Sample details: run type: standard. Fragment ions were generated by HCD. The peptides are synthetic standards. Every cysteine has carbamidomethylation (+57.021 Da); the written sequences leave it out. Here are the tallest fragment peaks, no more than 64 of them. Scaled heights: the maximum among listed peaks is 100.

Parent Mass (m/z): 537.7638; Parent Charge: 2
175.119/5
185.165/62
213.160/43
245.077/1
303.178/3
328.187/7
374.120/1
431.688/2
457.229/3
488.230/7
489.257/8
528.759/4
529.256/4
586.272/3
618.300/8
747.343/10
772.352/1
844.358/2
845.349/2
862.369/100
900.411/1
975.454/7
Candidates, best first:
1. VIDEEWQR, confident, 99%
Chemical formula: C47H71N13O16
Precursor mass error: -1.0 ppm
Cleavages seen: 7 of 7
Precursor neutral mass: 1073.513 Da
Assigned peaks:
175.12  y1
303.18  y2
489.26  y3
618.30  y4
747.34  y5
862.37  y6
431.69  y6 2+
975.45  y7
488.23  y7 2+
213.16  b2
328.19  b3
457.23  b4
586.27  b5
772.35  b6
900.41  b7
844.36  y6-H2O
845.35  y6-NH3
185.17  a2
528.76  precursor-H2O 2+
529.26  precursor-NH3 2+
245.08  int(DE)
374.12  int(DEE)